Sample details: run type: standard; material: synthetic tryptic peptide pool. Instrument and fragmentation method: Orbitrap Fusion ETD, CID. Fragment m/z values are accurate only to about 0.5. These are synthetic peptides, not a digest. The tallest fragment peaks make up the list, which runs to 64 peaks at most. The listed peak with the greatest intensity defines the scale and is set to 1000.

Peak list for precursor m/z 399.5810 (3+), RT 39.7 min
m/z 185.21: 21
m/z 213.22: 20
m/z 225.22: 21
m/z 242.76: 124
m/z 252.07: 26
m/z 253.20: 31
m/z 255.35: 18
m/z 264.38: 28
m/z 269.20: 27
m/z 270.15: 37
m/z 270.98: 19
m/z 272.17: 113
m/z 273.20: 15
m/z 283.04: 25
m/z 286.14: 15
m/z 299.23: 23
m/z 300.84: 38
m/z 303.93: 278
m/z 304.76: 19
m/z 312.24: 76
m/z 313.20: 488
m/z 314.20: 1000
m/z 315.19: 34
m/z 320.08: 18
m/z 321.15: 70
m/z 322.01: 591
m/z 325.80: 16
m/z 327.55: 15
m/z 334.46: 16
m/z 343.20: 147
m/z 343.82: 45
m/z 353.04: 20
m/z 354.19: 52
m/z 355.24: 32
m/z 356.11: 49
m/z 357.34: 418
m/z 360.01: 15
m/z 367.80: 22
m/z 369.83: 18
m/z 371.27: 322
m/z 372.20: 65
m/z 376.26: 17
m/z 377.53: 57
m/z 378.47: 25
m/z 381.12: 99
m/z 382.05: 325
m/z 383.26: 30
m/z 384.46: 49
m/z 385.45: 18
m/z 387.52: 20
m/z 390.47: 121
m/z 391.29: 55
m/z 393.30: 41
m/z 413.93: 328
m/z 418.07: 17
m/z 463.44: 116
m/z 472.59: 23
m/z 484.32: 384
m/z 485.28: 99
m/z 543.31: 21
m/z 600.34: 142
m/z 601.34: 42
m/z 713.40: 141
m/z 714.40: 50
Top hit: RLLC(cam)GLLVPR (99%)
Modified residues: carbamidomethylation on C4 | Chemical formula: C53H97N17O12S | Calculated monoisotopic mass: 1195.7223 Da | Mass error: -1.0 ppm | Explained intensity: 38% | Backbone bonds with an ion: 6 of 9 | Order not shown by the fragments: R1-L2, L3-C4, P9-R10
Fragment assignments:
m/z 185.21: 21 ?
m/z 213.22: 20 ?
m/z 225.22: 21 ?
m/z 242.76: 124 y4++
m/z 252.07: 26 ?
m/z 253.20: 31 b2-NH3
m/z 255.35: 18 ?
m/z 264.38: 28 ?
m/z 269.20: 27 ?
m/z 270.15: 37 b2
m/z 270.98: 19 ?
m/z 272.17: 113 y2
m/z 273.20: 15 ?
m/z 283.04: 25 ?
m/z 286.14: 15 ?
m/z 299.23: 23 y5++
m/z 300.84: 38 b5++
m/z 303.93: 278 ?
m/z 304.76: 19 ?
m/z 312.24: 76 ?
m/z 313.20: 488 ?
m/z 314.20: 1000 ?
m/z 315.19: 34 ?
m/z 320.08: 18 ?
m/z 321.15: 70 ?
m/z 322.01: 591 ?
m/z 325.80: 16 ?
m/z 327.55: 15 ?
m/z 334.46: 16 ?
m/z 343.20: 147 ?
m/z 343.82: 45 ?
m/z 353.04: 20 ?
m/z 354.19: 52 y3-NH3
m/z 355.24: 32 ?
m/z 356.11: 49 ?
m/z 357.34: 418 b6++
m/z 360.01: 15 ?
m/z 367.80: 22 ?
m/z 369.83: 18 ?
m/z 371.27: 322 y3
m/z 372.20: 65 y3 13C
m/z 376.26: 17 ?
m/z 377.53: 57 ?
m/z 378.47: 25 ?
m/z 381.12: 99 ?
m/z 382.05: 325 ?
m/z 383.26: 30 ?
m/z 384.46: 49 ?
m/z 385.45: 18 ?
m/z 387.52: 20 ?
m/z 390.47: 121 ?
m/z 391.29: 55 ?
m/z 393.30: 41 ?
m/z 413.93: 328 b7++
m/z 418.07: 17 ?
m/z 463.44: 116 b8++
m/z 472.59: 23 ?
m/z 484.32: 384 y4
m/z 485.28: 99 y4 13C
m/z 543.31: 21 b4
m/z 600.34: 142 b5
m/z 601.34: 42 b5 13C
m/z 713.40: 141 b6
m/z 714.40: 50 b6 13C